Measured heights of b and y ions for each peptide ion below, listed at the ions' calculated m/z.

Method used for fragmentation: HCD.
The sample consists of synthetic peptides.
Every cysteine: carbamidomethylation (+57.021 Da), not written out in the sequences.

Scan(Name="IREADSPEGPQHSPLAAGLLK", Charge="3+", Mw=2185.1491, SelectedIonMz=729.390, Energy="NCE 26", peakList=[(147.11, 36, "y1"), (260.20, 21, "y2"), (430.30, 11, "y4"), (478.23, 6, "b9^2"), (501.34, 9, "y5"), (503.81, 18, "y10^2"), (572.38, 5, "y6"), (585.30, 51, "b5"), (616.36, 22, "y12^2"), (644.87, 81, "y13^2"), (659.31, 55, "b12^2"), (672.33, 19, "b6"), (702.83, 100, "b13^2"), (757.92, 7, "y15^2"), (782.51, 66, "y8"), (801.44, 52, "y16^2"), (807.90, 10, "b15^2"), (843.42, 20, "b16^2"), (869.55, 54, "y9"), (878.93, 14, "b17^2"), (898.43, 61, "b8"), (907.45, 67, "b18^2"), (955.45, 27, "b9"), (958.99, 10, "y19^2"), (963.99, 72, "b19^2"), (1006.60, 22, "y10"), (1020.53, 28, "b20^2"), (1134.66, 4, "y11"), (1180.56, 32, "b11"), (1317.62, 4, "b12"), (1404.65, 4, "b13")])

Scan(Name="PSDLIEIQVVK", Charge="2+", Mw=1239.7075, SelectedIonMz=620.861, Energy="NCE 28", peakList=[(147.11, 32, "y1"), (185.09, 50, "b2"), (246.18, 21, "y2"), (300.12, 92, "b3"), (345.25, 16, "y3"), (413.20, 89, "b4"), (473.31, 21, "y4"), (526.29, 41, "b5"), (586.39, 28, "y5"), (655.33, 21, "b6"), (715.43, 100, "y6"), (768.41, 17, "b7"), (828.52, 73, "y7"), (896.47, 13, "b8"), (941.60, 30, "y8"), (995.54, 14, "b9"), (1056.63, 58, "y9"), (1143.66, 62, "y10")])

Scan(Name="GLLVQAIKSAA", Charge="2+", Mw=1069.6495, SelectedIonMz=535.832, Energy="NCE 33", peakList=[(161.09, 6, "y2"), (171.11, 38, "b2"), (245.16, 1, "y5^2"), (248.12, 4, "y3"), (284.20, 100, "b3"), (344.70, 6, "y7^2"), (376.22, 45, "y4"), (383.27, 11, "b4"), (394.24, 6, "y8^2"), (450.78, 1, "y9^2"), (489.30, 17, "y5"), (507.32, 1, "y10^2"), (560.34, 28, "y6"), (582.36, 7, "b6"), (688.40, 27, "y7"), (695.45, 3, "b7"), (787.47, 17, "y8"), (823.54, 1, "b8"), (900.55, 3, "y9"), (910.57, 4, "b9"), (981.61, 1, "b10")])

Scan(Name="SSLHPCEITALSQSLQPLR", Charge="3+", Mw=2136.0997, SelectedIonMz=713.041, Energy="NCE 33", peakList=[(175.12, 31, "y1"), (288.20, 7, "y2"), (385.26, 40, "y3"), (425.21, 13, "b4"), (513.24, 9, "b9^2"), (513.31, 17, "y4"), (548.76, 8, "b10^2"), (605.30, 7, "b11^2"), (626.40, 19, "y5"), (648.82, 3, "b12^2"), (713.43, 100, "y6"), (811.34, 12, "b7"), (841.49, 19, "y7"), (924.42, 13, "b8"), (928.52, 36, "y8"), (1025.47, 9, "b9"), (1041.61, 4, "y9"), (1096.51, 26, "b10"), (1209.59, 11, "b11")])

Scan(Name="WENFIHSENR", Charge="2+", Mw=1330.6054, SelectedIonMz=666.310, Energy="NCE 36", peakList=[(175.12, 16, "y1"), (289.16, 33, "y2"), (316.13, 29, "b2"), (321.65, 18, "y5^2"), (378.19, 2, "y6^2"), (418.20, 6, "y3"), (430.17, 22, "b3"), (451.73, 3, "y7^2"), (505.24, 47, "y4"), (508.75, 4, "y8^2"), (573.27, 3, "y9^2"), (577.24, 5, "b4"), (642.30, 100, "y5"), (755.38, 49, "y6"), (902.45, 26, "y7"), (1016.49, 51, "y8"), (1145.53, 22, "y9")])

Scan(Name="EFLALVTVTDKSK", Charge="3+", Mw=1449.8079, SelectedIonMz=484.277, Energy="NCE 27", peakList=[(147.11, 3, "y1"), (234.14, 3, "y2"), (277.12, 7, "b2"), (289.66, 3, "y5^2"), (339.20, 3, "y6^2"), (362.24, 7, "y3"), (389.72, 22, "y7^2"), (439.25, 45, "y8^2"), (461.24, 3, "b4"), (477.27, 7, "y4"), (495.80, 59, "y9^2"), (531.31, 100, "y10^2"), (574.32, 4, "b5"), (578.31, 39, "y5"), (587.86, 44, "y11^2"), (661.39, 3, "y12^2"), (677.38, 28, "y6"), (778.43, 70, "y7"), (877.50, 25, "y8"), (990.58, 4, "y9"), (1061.62, 1, "y10")])

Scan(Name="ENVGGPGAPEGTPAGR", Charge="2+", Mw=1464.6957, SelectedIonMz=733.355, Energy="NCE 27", peakList=[(175.12, 1, "y1"), (232.14, 3, "y2"), (244.09, 19, "b2"), (303.18, 1, "y3"), (343.16, 7, "b3"), (392.70, 3, "y8^2"), (400.18, 2, "b4"), (400.23, 22, "y4"), (428.22, 1, "y9^2"), (457.20, 6, "b5"), (501.28, 2, "y5"), (505.26, 20, "y11^2"), (533.77, 9, "y12^2"), (554.26, 1, "b6"), (558.30, 8, "y6"), (562.28, 5, "y13^2"), (611.28, 2, "b7"), (611.81, 8, "y14^2"), (668.83, 1, "y15^2"), (682.32, 16, "b8"), (687.34, 2, "y7"), (779.37, 1, "b9"), (784.39, 100, "y8"), (855.43, 6, "y9"), (908.41, 1, "b10"), (912.45, 4, "y10"), (965.43, 1, "b11"), (1009.51, 23, "y11"), (1066.53, 11, "y12"), (1123.55, 21, "y13"), (1222.62, 2, "y14"), (1234.57, 1, "b14"), (1291.59, 1, "b15")])

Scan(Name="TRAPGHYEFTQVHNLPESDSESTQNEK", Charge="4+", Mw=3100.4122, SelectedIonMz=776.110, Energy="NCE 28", peakList=[(147.11, 4, "y1"), (276.16, 3, "y2"), (310.67, 25, "b6^2"), (329.19, 2, "b3"), (353.67, 2, "y6^2"), (390.20, 9, "y3"), (392.20, 20, "b7^2"), (456.72, 36, "b8^2"), (483.27, 6, "b5"), (508.92, 19, "b13^3"), (518.26, 6, "y4"), (530.25, 9, "b9^2"), (546.93, 100, "b14^3"), (580.78, 3, "b10^2"), (584.63, 76, "b15^3"), (619.30, 11, "y5"), (620.33, 21, "b6"), (644.81, 7, "b11^2"), (659.99, 13, "b17^3"), (675.79, 40, "y12^2"), (689.00, 3, "b18^3"), (694.34, 12, "b12^2"), (706.34, 27, "y6"), (727.34, 19, "b19^3"), (732.33, 6, "y13^2"), (756.35, 4, "b20^3"), (762.87, 15, "b13^2"), (799.37, 6, "b21^3"), (819.89, 22, "b14^2"), (828.38, 4, "b22^3"), (835.38, 9, "y7"), (857.88, 3, "y15^2"), (876.43, 38, "b15^2"), (922.41, 17, "y8"), (989.48, 6, "b17^2"), (1021.97, 3, "y18^2"), (1037.44, 8, "y9"), (1090.51, 8, "b19^2"), (1095.50, 8, "y19^2"), (1124.47, 12, "y10"), (1160.02, 6, "y20^2"), (1242.06, 6, "b22^2"), (1253.51, 5, "y11"), (1350.57, 40, "y12"), (1387.68, 3, "b12"), (1463.65, 4, "y13")])

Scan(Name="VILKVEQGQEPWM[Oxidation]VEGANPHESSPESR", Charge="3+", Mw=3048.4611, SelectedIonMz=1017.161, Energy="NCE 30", peakList=[(175.12, 17, "y1"), (213.16, 64, "b2"), (262.15, 47, "y2"), (326.24, 25, "b3"), (454.34, 19, "b4"), (464.71, 18, "y8^2"), (488.25, 37, "y4"), (513.24, 59, "y9^2"), (553.41, 53, "b5"), (575.28, 22, "y5"), (634.29, 30, "y12^2"), (662.31, 54, "y6"), (682.45, 31, "b6"), (698.81, 11, "y13^2"), (791.35, 52, "y7"), (810.51, 24, "b7"), (928.41, 18, "y8"), (963.43, 30, "y17^2"), (995.59, 15, "b9"), (1025.46, 100, "y9"), (1120.49, 10, "y20^2"), (1124.63, 40, "b10"), (1139.51, 26, "y10"), (1210.54, 11, "y11"), (1249.04, 16, "y22^2"), (1267.57, 56, "y12"), (1298.57, 8, "y23^2"), (1396.61, 25, "y13")])

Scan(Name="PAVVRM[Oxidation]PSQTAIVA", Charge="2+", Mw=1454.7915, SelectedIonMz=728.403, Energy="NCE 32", peakList=[(169.10, 22, "b2"), (189.12, 22, "y2"), (268.17, 20, "b3"), (367.23, 5, "b4"), (427.73, 6, "b8^2"), (491.76, 21, "b9^2"), (523.34, 4, "b5"), (542.28, 68, "b10^2"), (577.80, 100, "b11^2"), (602.35, 4, "y6"), (634.34, 14, "b12^2"), (670.37, 12, "b6"), (683.88, 2, "b13^2"), (854.46, 6, "b8"), (982.51, 9, "b9"), (1083.56, 4, "b10"), (1154.60, 31, "b11"), (1267.68, 16, "b12")])